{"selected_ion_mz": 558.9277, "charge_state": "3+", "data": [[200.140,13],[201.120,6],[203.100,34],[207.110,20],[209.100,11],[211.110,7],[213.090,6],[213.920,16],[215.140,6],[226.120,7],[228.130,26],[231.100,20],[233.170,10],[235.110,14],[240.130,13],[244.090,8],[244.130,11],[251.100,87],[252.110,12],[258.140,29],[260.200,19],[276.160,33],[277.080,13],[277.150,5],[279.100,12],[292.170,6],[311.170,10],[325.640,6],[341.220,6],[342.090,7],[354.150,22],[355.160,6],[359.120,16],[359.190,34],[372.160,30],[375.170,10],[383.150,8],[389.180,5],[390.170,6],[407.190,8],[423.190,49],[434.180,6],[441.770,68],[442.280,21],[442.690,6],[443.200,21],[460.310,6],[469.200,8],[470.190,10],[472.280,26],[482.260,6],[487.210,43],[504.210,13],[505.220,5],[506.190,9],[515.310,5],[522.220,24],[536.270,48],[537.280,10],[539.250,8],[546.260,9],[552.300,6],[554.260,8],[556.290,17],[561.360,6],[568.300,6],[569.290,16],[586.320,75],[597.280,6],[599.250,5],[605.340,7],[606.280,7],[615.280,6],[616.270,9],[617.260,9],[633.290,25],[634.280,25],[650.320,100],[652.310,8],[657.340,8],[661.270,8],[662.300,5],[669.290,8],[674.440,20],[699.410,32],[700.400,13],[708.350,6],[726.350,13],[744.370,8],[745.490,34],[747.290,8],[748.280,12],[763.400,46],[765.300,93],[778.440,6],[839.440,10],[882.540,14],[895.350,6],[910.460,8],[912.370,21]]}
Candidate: DYKDQDFLNLM(+15.99)EK
Chance of being right: 0.99
Could also be: none in contention
Chemical formula: C73H111N17O26S; Theoretical neutral mass: 1673.7607 Da; Mass error: +0.3 ppm; Intensity explained: 48%; Backbone bonds with an ion: 10 of 12; Specificity: one end was not made by the enzyme; Order taken from the database: D1-Y2, E12-K13
Peak labels:
251.100 a2
258.140 y2-H2O
276.160 y2
279.100 b2
325.640 b5 2+
341.220 int LNL
359.120 int DQD
359.190 y3-CH4SO
375.170 int NLM(+15.99)
383.150 b6 2+
389.180 b3-H2O
390.170 b3-NH3
407.190 b3
423.190 y3
487.210 int KDQD
504.210 b4-H2O
506.190 int DQDF
522.220 b4
536.270 y4
586.320 y5-CH4SO
633.290 y5-NH3
650.320 y5
747.290 b6-H2O
748.280 b6-NH3
763.400 y6
765.300 b6
895.350 b7-NH3
910.460 y7
912.370 b7

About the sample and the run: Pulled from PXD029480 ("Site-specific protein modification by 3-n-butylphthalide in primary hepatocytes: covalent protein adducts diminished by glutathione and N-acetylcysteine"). Sample organism: Rattus norvegicus. The study compares the hepatotoxicity of 3-n-butylphthalide and its major metabolites in primary human and rat hepatocytes, and maps covalent protein adducts formed by the reactive metabolite 3-OH-NBP. It also tests whether glutathione or N-acetylcysteine reduces these adducts. The single deposited run appears to be a control sample from rat hepatocytes. The peptides come from proteins digested with trypsin. The instrument in this experiment was Q Exactive HF-X.